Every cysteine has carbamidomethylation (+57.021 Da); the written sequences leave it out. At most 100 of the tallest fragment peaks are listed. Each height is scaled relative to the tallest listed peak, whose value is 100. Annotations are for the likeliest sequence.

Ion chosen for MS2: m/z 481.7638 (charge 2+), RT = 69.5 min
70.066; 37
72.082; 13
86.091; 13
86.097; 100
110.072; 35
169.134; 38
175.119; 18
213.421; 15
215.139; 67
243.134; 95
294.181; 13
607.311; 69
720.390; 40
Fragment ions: 70.066 [P immonium], 86.097 [L/I immonium], 215.139 [a2+], 243.134 [b2+], 294.181 [y2+], 607.311 [y5+], 720.390 [y6+]
Top hit: LEIPSEFK (0.90)
Mods: none
Precursor mass error: +1.0 ppm
Matched intensity: 76%
Backbone bonds with an ion: 3 of 7
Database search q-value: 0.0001
From protein: Acetylglutamate kinase (argB, A0ACD4B9X3)
Protein positions: 83-90

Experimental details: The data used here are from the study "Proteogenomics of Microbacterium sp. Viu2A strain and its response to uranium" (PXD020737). The sample under study is from Microbacterium sp. Proteins separated briefly by SDS-PAGE, excised as polyacrylamide bands, trypsin-digested; peptides analysed by nanoLC-MS/MS on a Q Exactive HF with a 180-min gradient. The sample: strain: Viu2A. Digestion was done with trypsin. Data were collected on Q Exactive HF.